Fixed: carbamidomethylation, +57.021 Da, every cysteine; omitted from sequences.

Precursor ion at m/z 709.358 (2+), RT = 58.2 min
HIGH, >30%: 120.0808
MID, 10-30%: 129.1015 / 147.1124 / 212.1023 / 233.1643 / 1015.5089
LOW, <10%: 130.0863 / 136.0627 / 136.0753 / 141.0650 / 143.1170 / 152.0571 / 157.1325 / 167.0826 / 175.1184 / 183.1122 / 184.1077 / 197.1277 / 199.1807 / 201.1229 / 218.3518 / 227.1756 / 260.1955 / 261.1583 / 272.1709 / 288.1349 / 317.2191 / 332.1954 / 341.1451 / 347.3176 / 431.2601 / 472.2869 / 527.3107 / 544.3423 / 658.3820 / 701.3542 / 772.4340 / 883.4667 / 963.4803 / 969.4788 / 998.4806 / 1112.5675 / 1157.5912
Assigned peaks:
imm(F)	120.0808
y1-H2O	129.1015
y9	1015.5089
internal-PN	212.1023
y1	147.1124
y1-NH3	130.0863
y10	1112.5675
internal-PNE	341.1451
y4	431.2601
b3-H2O	288.1349
y3	317.2191
y7	772.4340
y8-H2O	883.4667
y5	544.3423
b2-H2O	141.0650
y6	658.3820
y9-NH3	998.4806
y5-NH3	527.3107
internal-PN-CO	184.1077
y2	260.1955
First choice: GTFPNENNLNGLK (prob. 99%)
Modified residues: none | Molecular formula: C61H96N18O21 | Calculated mass: 1416.6997 Da | Share of listed intensity explained: 61% | Protein: Phosphoglucosamine mutase (glmM, B4F2B5) | Position in protein: 164-176 | Taxon: Proteus mirabilis | Precursor neutral mass: 1416.701 Da | Residues whose order the peaks leave open: G1-F3, N5-E6
Another precursor seems to contribute: FIAATNVNDTVPR, charge 2, m/z 709.37; its peaks: y1 175.1184, b2 261.1583, y2 272.1709, b3 332.1954, y4 472.2869, y6 701.3542, y11 1157.5912

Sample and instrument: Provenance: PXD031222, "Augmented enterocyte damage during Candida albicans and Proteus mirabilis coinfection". Species in the dataset: Candida albicans and Proteus mirabilis HI4320. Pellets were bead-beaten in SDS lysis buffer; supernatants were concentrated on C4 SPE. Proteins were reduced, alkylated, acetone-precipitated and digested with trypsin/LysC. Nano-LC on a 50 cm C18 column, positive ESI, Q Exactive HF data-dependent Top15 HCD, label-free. Conditions of this sample: strain: HI4320; medium: KBM cell culture medium; treatment: none (unconditioned medium); time: 5 h. The proteins underwent trypsin digestion. Spectra were acquired on Q Exactive HF.